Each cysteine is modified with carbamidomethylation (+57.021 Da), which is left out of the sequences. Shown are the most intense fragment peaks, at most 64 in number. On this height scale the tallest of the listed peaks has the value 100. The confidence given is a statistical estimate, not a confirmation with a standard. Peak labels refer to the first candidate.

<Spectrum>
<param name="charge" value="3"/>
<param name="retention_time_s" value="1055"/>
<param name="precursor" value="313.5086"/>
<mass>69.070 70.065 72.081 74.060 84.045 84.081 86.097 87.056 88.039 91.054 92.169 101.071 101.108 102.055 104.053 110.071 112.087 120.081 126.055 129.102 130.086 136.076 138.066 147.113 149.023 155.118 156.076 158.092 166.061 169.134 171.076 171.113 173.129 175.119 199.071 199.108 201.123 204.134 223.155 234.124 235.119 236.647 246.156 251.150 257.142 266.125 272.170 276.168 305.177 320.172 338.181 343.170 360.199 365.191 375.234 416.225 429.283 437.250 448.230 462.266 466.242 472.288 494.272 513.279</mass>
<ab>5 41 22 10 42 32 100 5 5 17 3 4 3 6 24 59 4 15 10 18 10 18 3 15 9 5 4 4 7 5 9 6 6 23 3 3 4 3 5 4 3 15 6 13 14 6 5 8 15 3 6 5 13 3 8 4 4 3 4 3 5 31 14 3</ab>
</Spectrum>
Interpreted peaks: 70.065 is Imm-P, 72.081 is Imm-V, 74.060 is Imm-T, 84.045 is Imm-E-H2O, 86.097 is Imm-L/I, 102.055 is a1, 110.071 is Imm-H, 112.087 is Imm-R-NH3, 158.092 is y1-NH3, 173.129 is int SL-CO, 175.119 is y1, 199.071 is b2-H2O, 201.123 is int SL, 223.155 is int LH-CO, 235.119 is int HP, 236.647 is y4^2, 251.150 is int LH, 276.168 is y2, 305.177 is y5^2, 320.172 is int SLH-H2O, 338.181 is int SLH, 375.234 is y3, 472.288 is y4
Interpretation: ESLHPVTR
Match probability: 0.99
Alternatives: none in contention
Modified residues: none | Formula: C40H67N13O13 | Calculated monoisotopic mass: 937.4981 Da | Precursor mass error: +6.2 ppm | Bond coverage: 5 of 7 | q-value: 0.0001 | Protein: RING finger protein 214 (Rnf214, Q8BFU3) | Protein positions: 126-133 | Protein's organism: Mus musculus | Neutral mass: 937.504 Da | Residues the ladder does not order: E1-L3

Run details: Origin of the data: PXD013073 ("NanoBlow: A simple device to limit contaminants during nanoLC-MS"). The biological material was derived from Mus musculus. The sample: material: brain tryptic digest; dose: 100 ng peptide injected. The sample was digested using trypsin. Instrument: Q Exactive (fragmentation by HCD).